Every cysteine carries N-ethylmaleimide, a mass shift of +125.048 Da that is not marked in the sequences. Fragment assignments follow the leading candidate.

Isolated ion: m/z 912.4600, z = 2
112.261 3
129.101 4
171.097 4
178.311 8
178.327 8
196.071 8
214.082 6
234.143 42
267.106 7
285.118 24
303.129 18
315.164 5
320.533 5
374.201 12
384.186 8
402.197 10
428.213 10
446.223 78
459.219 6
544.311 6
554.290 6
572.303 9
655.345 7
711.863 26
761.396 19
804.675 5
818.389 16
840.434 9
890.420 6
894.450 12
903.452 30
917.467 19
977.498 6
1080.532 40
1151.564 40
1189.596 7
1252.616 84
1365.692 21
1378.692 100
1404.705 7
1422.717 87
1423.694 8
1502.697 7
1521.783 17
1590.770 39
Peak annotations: y1-H2O at 129.10 | b3-H2O at 214.08 | y2 at 234.14 | b4-H2O at 285.12 | b4 at 303.13 | internal-SAVG at 315.16 | a5 at 374.20 | b5-H2O at 384.19 | b5 at 402.20 | y4-H2O at 428.21 | y4 at 446.22 | b6 at 459.22 | a7 at 544.31 | b7-H2O at 554.29 | b7 at 572.30 | b8-H2O at 655.35 | y13++ at 711.86 | y14++ at 761.40 | y16++ at 840.43 | parent-H2O++ at 903.45 | y8 at 917.47 | y9 at 1080.53 | y10 at 1151.56 | y11 at 1252.62 | y12 at 1365.69 | b14 at 1378.69 | y13-H2O at 1404.71 | y13 at 1422.72 | y14 at 1521.78 | b16 at 1590.77
Putative peptide: GSSAVGLTAYVTRDPDSK
Estimated probability: 99%
Elemental formula: C77H126N22O29
Monoisotopic mass: 1822.9061 Da
Bonds covered: 10 of 17
Neutral mass: 1822.905 Da
Order taken from the database: G1-S2, S3-A4, V11-D14, P15-D16, S17-K18

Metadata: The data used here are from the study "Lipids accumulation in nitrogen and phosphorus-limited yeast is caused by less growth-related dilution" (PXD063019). Species listed for the study: Yarrowia lipolytica and Rhodotorula toruloides. The peptides result from digestion with trypsin. Fragmentation method: HCD.